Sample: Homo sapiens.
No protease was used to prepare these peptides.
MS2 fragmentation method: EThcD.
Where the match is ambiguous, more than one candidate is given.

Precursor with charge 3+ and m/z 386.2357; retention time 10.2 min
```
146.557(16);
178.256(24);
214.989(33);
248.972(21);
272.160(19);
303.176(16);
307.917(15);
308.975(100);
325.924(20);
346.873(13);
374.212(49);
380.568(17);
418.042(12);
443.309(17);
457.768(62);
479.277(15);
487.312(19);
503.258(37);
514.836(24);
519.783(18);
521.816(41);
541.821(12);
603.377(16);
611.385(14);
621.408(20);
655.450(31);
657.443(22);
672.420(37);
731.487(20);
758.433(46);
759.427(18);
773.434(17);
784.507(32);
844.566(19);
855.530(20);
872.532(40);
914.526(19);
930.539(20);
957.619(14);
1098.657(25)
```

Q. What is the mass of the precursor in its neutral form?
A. Neutral mass: 1155.685 Da; formula: (m/z − 1.00728) × 3.

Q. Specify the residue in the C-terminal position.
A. The residue is leucine or isoleucine (L/I).

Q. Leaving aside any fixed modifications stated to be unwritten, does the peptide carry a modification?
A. No modifications to list.

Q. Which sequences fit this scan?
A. ERAERVRKL
How sure: confident

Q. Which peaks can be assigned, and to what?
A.
| m/z | ion |
|---|---|
| 655.450 | z5 |
| 855.530 | z7 |
| 303.176 | c2 |
| 374.212 | c3 |
| 503.258 | c4 |
| 758.433 | c6 |
| 914.526 | c7 |
| 457.768 | c7++ |
| 521.816 | c8++ |

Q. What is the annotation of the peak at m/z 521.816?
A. Ion c8++ is the peak at m/z 521.816: the first 8 residues (ERAERVRK), charge 2+.

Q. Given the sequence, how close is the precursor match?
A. The theoretical m/z is 386.2352, which gives an error of +1.4 ppm.

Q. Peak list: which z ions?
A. z5 and z7.